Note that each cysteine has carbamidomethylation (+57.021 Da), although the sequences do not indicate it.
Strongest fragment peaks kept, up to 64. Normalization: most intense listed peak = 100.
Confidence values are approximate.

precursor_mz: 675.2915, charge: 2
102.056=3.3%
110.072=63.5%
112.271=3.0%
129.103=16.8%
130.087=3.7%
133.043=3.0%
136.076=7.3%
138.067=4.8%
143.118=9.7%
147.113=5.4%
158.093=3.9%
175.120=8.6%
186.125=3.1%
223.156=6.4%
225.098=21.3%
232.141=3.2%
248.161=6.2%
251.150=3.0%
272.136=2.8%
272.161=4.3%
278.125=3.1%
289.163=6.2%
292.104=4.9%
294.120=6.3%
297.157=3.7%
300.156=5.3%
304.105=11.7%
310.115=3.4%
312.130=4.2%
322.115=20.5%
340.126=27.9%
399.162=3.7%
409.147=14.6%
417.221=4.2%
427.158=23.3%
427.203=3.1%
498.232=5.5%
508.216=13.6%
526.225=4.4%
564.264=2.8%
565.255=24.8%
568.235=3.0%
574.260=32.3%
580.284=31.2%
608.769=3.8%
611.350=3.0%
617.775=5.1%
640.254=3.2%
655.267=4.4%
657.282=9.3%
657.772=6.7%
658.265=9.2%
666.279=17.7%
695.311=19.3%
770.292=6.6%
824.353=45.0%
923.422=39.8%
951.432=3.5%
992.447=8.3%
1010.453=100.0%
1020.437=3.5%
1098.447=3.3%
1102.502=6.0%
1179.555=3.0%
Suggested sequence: DSHSVEDYQGGR
P(correct): 99%
Also possible: none found
Monoisotopic mass: 1348.5644 Da | Precursor mass error: +3.0 ppm | Intensity explained: 78% | Cleavages seen: 11 of 11 | Protein: protein disulfide-isomerase (LOC116298807, A0A6P8I3T1) | Position in protein: 242-253 | Order taken from the database: none
Interpreted peaks:
1010.453,y9
110.072,imm. H
824.353,y7
923.422,y8
574.260,y10++
580.284,y5
340.126,b3
565.255,y10-H2O++
427.158,b4
225.098,internal SH
322.115,b3-H2O
695.311,y6
666.279,precursor-H2O++
409.147,b4-H2O
508.216,b5-H2O
175.120,y1
992.447,y9-H2O
136.076,imm. Y
770.292,b7
289.163,y3
498.232,a5
617.775,y11++
526.225,b5
655.267,b6
417.221,y4
312.130,a3
158.093,y1-NH3
608.769,y11-H2O++
399.162,a4
102.056,imm. E
232.141,y2
272.136,y3-NH3

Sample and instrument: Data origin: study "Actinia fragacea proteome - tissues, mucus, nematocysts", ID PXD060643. The biological source of the sample is Actinia fragacea. Sample conditions: extract: SDT buffer protein extract, trypsin digest. The peptides result from digestion with trypsin. Peptides were fragmented with HCD and the spectra were recorded on Q Exactive HF.